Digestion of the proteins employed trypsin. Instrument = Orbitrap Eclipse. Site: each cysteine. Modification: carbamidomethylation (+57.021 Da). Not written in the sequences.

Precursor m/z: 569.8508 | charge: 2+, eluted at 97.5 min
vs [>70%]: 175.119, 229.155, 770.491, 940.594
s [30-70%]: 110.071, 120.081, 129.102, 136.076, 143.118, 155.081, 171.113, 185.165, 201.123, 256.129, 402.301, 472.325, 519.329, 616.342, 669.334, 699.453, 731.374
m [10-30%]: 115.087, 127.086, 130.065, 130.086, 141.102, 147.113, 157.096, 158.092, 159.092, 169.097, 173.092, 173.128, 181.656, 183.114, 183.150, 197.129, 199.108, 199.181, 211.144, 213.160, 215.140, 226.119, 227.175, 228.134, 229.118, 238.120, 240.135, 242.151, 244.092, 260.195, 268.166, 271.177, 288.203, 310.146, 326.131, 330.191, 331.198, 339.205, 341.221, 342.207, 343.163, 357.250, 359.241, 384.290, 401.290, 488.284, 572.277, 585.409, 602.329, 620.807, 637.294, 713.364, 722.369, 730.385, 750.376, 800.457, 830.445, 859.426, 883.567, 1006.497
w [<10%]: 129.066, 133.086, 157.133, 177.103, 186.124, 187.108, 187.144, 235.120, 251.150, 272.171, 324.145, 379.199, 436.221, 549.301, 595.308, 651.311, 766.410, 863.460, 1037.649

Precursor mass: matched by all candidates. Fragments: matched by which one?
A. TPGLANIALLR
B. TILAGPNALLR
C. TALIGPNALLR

Choose A, TPGLANIALLR.

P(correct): 99%
Ions assigned:
y(1)-NH3 158.092
a(2) 171.113
y(1) 175.119
b(2) 199.108
a(3) 228.134
b(3)-H2O 238.120
int. GLA 242.151
b(3) 256.129
int. PGL 268.166
y(2)-NH3 271.177
y(2) 288.203
int. PGLA 339.205
y(3) 401.290
y(4) 472.325
y(10)²⁺ 519.329
y(5) 585.409
y(6) 699.453
y(7) 770.491
y(8) 883.567
y(9) 940.594
y(10) 1037.649